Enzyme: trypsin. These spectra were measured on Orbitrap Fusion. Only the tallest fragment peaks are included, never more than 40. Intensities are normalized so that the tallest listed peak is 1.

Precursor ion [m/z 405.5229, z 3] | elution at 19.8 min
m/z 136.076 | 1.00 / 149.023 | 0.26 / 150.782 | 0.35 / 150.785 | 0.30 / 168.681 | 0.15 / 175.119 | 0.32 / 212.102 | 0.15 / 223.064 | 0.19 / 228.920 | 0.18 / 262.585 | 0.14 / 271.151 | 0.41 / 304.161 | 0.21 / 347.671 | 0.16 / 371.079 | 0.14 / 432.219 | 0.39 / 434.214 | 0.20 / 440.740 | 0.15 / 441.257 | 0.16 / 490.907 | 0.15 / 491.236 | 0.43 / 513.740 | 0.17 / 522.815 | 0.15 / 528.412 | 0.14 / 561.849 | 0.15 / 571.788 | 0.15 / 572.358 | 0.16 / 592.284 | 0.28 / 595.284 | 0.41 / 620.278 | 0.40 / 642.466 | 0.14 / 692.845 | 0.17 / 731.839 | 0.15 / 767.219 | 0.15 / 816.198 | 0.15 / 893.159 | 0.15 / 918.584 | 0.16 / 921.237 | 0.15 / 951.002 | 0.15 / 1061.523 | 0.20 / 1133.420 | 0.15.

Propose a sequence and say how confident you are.
RNYGEYQER [confident]

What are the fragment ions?
immonium Y 136.076
y1 175.119
b2 271.151
y2 304.161
y3 432.219
b3 434.214
b4 491.236
a5 592.284
y4 595.284
b5 620.278

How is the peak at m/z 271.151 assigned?
m/z 271.151 is identified as b2, representing the first 2 residues (RN), charge 1+.

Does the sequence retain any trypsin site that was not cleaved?
The sequence shows 1: after R1.